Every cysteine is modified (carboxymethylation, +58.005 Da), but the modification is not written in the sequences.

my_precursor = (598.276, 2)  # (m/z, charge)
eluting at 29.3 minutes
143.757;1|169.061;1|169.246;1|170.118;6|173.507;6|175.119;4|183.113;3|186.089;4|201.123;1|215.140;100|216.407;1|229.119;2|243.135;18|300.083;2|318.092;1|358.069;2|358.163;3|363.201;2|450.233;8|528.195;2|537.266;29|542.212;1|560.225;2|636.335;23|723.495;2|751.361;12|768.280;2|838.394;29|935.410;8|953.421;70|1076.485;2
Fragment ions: none made
Possible identities: not identified
Precursor neutral mass: 1194.537 Da

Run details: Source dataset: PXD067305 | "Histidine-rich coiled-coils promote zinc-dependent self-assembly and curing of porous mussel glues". The sample was prepared from Mytilus edulis. The study examines a histidine-rich mussel foot protein (mefp-12) and its role in zinc-dependent assembly and curing of mussel adhesive plaques. Gel bands of mussel glue proteins were analysed by proteomics to identify proteins. Gel bands reduced with DTT, alkylated with iodoacetic acid, trypsin digested; nano-LC on Acclaim PepMap C18, 3 h 2-35% acetonitrile gradient; Orbitrap Fusion, MS1 120,000 resolution, HCD MS2 at top speed. The digest was prepared with trypsin. Analysis was carried out on Orbitrap Fusion.